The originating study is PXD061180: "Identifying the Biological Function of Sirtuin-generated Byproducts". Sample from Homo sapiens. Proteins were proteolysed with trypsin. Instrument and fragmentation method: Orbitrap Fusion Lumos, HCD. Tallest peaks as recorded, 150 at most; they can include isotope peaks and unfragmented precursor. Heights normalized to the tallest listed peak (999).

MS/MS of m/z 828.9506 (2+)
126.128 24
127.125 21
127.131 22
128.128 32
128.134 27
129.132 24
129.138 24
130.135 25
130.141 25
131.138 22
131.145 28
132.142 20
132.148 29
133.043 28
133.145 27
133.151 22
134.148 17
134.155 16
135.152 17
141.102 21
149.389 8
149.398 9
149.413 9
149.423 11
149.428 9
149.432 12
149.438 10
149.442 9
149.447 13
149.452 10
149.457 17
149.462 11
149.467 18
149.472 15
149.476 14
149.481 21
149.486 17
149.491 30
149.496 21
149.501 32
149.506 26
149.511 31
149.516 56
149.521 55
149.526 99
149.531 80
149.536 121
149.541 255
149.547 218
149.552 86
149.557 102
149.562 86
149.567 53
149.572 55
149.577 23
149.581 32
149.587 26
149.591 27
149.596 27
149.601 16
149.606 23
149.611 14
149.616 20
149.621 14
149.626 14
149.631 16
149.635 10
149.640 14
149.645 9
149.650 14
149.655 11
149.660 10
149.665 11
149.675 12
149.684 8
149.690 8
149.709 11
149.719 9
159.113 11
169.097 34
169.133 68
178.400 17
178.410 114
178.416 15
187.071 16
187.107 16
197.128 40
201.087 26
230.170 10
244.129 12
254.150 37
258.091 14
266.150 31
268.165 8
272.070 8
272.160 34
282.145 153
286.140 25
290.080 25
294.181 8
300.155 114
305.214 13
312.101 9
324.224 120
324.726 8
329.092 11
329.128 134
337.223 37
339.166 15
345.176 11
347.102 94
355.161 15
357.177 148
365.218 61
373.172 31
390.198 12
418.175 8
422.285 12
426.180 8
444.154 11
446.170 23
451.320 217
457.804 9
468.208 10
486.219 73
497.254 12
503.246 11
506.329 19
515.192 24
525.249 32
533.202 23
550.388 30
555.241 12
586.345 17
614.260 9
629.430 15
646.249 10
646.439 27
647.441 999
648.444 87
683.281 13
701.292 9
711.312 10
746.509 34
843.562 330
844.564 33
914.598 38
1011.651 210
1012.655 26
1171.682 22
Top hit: (+42.01)-ASVGEC(+57.02)PAPVPVK(+304.21) (99%)
Mods: acetylation on the N-terminus, carbamidomethylation on C6 and a TMTpro tag on K13
Molecular formula: C67[13C]7H122N16[15N]2O22S
Calculated monoisotopic mass: 1655.8877 Da
Error: -0.7 ppm
Intensity explained: 60%
Backbone bonds with an ion: 11 of 12
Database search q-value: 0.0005
Organism: Homo sapiens
Ions assigned:
| m/z | ion |
|---|---|
| 126.13 | reporter |
| 127.13 | reporter |
| 127.13 | reporter |
| 128.13 | reporter |
| 128.13 | reporter |
| 129.13 | reporter |
| 129.14 | reporter |
| 130.14 | reporter |
| 130.14 | reporter |
| 131.14 | reporter |
| 131.15 | reporter |
| 132.14 | reporter |
| 132.15 | reporter |
| 133.04 | immonium C(cam) |
| 133.15 | reporter |
| 133.15 | reporter |
| 134.15 | reporter |
| 134.16 | reporter |
| 135.15 | reporter |
| 141.10 | int PA-CO |
| 159.11 | int SV-CO |
| 169.10 | int PA |
| 169.13 | int PV-CO |
| 187.07 | int GE |
| 187.11 | int SV |
| 197.13 | int PV |
| 201.09 | b2 |
| 244.13 | int SVG |
| 258.09 | int C(+57.02)P |
| 266.15 | int PAP |
| 268.17 | int APV |
| 272.07 | int EC(+57.02)-H2O |
| 272.16 | a3 |
| 282.15 | b3-H2O |
| 286.14 | int VGE |
| 290.08 | int EC(+57.02) |
| 294.18 | int PVP |
| 300.16 | b3 |
| 305.21 | cleaved tag |
| 329.09 | int GEC(+57.02)-H2O |
| 329.13 | int C(+57.02)PA |
| 339.17 | b4-H2O |
| 347.10 | int GEC(+57.02) |
| 357.18 | b4 |
| 365.22 | int PAPV |
| 373.17 | int SVGE |
| 426.18 | int C(+57.02)PAP |
| 444.15 | int GEC(+57.02)P |
| 446.17 | int VGEC(+57.02) |
| 451.32 | y1 |
| 457.80 | y6^2 |
| 468.21 | b5-H2O |
| 486.22 | b5 |
| 506.33 | y7^2 |
| 550.39 | y2 |
| 586.35 | y8^2 |
| 629.43 | y3-H2O |
| 646.25 | b6 |
| 647.44 | y3 |
| 648.44 | y3 M+1 |
| 746.51 | y4 |
| 843.56 | y5 |
| 844.56 | y5 M+1 |
| 914.60 | y6 |
| 1011.65 | y7 |
| 1012.66 | y7 M+1 |
| 1171.68 | y8 |